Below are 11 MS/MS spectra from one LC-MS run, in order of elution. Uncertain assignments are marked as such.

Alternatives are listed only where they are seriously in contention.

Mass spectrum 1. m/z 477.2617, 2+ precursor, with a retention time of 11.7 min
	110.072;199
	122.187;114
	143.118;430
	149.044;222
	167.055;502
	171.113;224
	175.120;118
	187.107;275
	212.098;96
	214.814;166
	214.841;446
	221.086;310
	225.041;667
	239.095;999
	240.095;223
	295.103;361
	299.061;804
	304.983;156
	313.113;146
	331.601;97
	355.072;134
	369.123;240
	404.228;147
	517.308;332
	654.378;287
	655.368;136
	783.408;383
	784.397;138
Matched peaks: 175.120 y1+, 404.228 y3+, 517.308 y4+, 654.378 y5+, 783.408 y6+, 171.113 b2+, 143.118 a2+, 110.072 imm. H
Best candidate: AVEHLQTR
Certainty: confident
Formula: C40H68N14O13
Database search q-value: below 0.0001
Residues the ladder does not order: A1-V2, Q6-T7

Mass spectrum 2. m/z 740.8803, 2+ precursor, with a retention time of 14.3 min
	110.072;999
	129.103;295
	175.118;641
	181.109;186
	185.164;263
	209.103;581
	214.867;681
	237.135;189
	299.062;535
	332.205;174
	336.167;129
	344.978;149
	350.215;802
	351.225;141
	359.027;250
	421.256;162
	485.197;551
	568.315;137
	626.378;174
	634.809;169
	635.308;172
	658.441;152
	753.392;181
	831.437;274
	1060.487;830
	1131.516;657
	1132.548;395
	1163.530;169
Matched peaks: 175.118 y1+, 831.437 y8+, 1060.487 y11+, 1131.516 y12+, 634.809 y13++, 350.215 b3+, 421.256 b4+, 332.205 b3-H2O+, 185.164 a2+, 181.109 internal-HA-CO, 209.103 internal-HA, 237.135 internal-VH, 110.072 imm. H, 635.308 y13++ isotope
Best candidate: IVHAGGDATGAEVQR
Certainty: fairly confident
Formula: C61H101N21O22
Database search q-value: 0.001
Residues the ladder does not order: I1-V2, G5-D7, A8-Q14

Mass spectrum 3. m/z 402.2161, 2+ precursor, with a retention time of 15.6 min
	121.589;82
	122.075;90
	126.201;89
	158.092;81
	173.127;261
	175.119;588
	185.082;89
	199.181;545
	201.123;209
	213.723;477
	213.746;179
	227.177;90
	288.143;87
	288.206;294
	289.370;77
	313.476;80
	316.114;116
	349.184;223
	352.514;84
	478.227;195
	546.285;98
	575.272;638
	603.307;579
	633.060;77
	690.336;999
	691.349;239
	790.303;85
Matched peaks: 175.119 y1+, 288.206 y2+, 546.285 y4+, 603.307 y5+, 690.336 y6+, 201.123 b2+, 158.092 y1-NH3+, 173.127 a2+, 316.114 internal-GEE
Best candidate: LSGEEIR
Certainty: confident
Formula: C33H58N10O13
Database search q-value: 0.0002
Residues the ladder does not order: none

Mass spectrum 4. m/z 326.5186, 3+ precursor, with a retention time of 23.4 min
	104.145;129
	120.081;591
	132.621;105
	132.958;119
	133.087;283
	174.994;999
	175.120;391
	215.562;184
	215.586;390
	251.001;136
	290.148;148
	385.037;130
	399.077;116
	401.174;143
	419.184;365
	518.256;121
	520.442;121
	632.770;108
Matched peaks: 175.120 y1+, 290.148 y2+, 419.184 y3+, 518.256 y4+, 401.174 y3-H2O+, 120.081 imm. F
Best candidate: KLAFVEDR
Certainty: confident
Formula: C44H72N12O13
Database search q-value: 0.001
Residues the ladder does not order: K1-F4

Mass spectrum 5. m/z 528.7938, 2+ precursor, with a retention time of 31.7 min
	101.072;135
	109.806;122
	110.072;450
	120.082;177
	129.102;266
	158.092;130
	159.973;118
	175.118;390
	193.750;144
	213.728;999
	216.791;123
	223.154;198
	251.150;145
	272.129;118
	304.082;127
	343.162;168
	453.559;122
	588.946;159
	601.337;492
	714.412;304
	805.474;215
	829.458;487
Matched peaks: 175.118 y1+, 601.337 y5+, 714.412 y6+, 829.458 y7+, 343.162 b4+, 158.092 y1-NH3+, 101.072 a2+
Best candidate: AGVDLANQLR
Certainty: fairly confident
Formula: C44H77N15O15
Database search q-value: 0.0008
Residues the ladder does not order: A1-V3, A6-L9

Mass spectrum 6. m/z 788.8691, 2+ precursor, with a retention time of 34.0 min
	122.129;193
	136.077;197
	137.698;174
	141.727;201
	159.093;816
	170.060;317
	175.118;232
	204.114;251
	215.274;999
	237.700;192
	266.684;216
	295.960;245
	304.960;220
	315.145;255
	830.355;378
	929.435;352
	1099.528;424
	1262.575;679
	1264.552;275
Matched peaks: 175.118 y1+, 830.355 y7+, 929.435 y8+, 1099.528 y10+, 1262.575 y11+, 315.145 b2+, 136.077 imm. Y, 159.093 imm. W
Best candidate: WQYGIVATEHGC(+57.02)R
Certainty: fairly confident
Formula: C69H101N21O20S
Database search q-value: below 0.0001
Residues the ladder does not order: W1-Q2, G4-I5, A7-C12

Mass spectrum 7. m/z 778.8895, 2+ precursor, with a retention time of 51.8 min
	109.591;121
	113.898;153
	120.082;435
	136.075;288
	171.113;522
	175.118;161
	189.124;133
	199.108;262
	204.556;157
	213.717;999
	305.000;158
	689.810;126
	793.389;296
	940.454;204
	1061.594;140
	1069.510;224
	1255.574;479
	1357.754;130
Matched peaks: 189.124 y2+, 1069.510 b9+, 1255.574 b11+, 171.113 y2-H2O+, 120.082 imm. F
Best candidate: HRLEEGAFEADLGL
Certainty: fairly confident
Formula: C68H105N19O23
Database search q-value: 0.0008
Residues the ladder does not order: H1-E9, A10-D11, G13-L14

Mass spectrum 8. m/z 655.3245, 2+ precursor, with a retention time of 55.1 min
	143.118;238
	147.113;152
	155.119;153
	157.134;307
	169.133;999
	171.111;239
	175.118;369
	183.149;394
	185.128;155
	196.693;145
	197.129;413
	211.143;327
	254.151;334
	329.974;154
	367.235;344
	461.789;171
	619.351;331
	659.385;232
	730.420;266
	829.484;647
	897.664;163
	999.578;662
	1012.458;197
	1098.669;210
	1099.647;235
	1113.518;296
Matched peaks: 175.118 y1+, 619.351 y5+, 1012.458 y8+, 1113.518 y9+, 197.129 b2+, 169.133 a2+
Best candidate: PVTYDDFPSLR
Certainty: fairly confident
Formula: C60H88N14O19
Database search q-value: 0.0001
Residues the ladder does not order: P1-V2, Y4-D6, F7-L10
Probably co-isolated: LPVGIVANGVLTR (2+, m/z 654.90): 211.143 b2+, 367.235 b4+, 659.385 y6+, 730.420 y7+, 829.484 y8+

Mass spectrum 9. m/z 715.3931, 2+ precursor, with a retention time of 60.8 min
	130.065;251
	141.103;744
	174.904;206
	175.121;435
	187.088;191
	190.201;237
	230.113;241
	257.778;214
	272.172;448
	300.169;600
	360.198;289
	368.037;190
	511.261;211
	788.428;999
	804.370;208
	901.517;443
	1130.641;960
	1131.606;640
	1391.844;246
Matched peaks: 175.121 y1+, 360.198 y3+, 788.428 y7+, 901.517 y8+, 300.169 b2+, 511.261 b4-H2O+, 272.172 a2+, 230.113 internal-TQ
Best candidate: IWTQISEVLGQR
Certainty: fairly confident
Formula: C64H104N18O19
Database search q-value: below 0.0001
Residues the ladder does not order: I1-W2, T3-Q4, S6-L9, G10-Q11

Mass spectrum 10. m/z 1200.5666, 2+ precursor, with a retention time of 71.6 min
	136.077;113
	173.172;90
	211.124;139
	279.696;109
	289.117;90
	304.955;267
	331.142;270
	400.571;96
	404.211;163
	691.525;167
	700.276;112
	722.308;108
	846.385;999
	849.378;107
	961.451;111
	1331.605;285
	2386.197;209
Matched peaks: 404.211 y4+, 846.385 y8+, 331.142 b3+, 722.308 b6+, 136.077 imm. Y
Best candidate: WGSLYDALYGTDVIPETDGAEK
Certainty: tentative

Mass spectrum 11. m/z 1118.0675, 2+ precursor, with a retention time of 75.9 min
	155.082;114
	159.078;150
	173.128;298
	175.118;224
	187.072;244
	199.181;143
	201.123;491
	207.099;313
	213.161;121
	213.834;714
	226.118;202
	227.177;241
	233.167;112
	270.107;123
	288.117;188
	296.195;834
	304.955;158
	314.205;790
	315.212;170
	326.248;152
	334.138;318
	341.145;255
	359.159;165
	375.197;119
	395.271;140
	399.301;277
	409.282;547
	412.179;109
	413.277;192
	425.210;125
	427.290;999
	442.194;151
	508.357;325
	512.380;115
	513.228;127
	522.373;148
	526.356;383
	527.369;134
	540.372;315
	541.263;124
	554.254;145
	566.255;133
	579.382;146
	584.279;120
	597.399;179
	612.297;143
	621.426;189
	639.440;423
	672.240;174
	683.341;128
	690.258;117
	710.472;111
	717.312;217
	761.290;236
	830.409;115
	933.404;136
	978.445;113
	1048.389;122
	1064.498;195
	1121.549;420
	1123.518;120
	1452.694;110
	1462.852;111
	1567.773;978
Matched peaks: 207.099 y2+, 201.123 b2+, 314.205 b3+, 427.290 b4+, 540.372 b5+, 639.440 b6+, 710.472 b7+, 296.195 b3-H2O+, 409.282 b4-H2O+, 522.373 b5-H2O+, 621.426 b6-H2O+, 173.128 a2+, 512.380 a5+, 270.107 internal-ATD-H2O, 288.117 internal-ATD
Best candidate: ISLILVADEDSTAAATDAATVTS
Certainty: fairly confident
Formula: C94H159N23O39
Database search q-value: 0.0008
Residues the ladder does not order: I1-S2, D8-V21, T22-S23

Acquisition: Sampled organism(s): Mycobacterium tuberculosis. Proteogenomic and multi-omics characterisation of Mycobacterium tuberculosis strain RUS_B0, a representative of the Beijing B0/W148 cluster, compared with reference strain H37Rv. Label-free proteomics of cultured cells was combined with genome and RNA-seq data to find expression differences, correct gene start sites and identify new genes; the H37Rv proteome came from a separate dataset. Protein digestion was performed with trypsin. Data acquired on Q Exactive.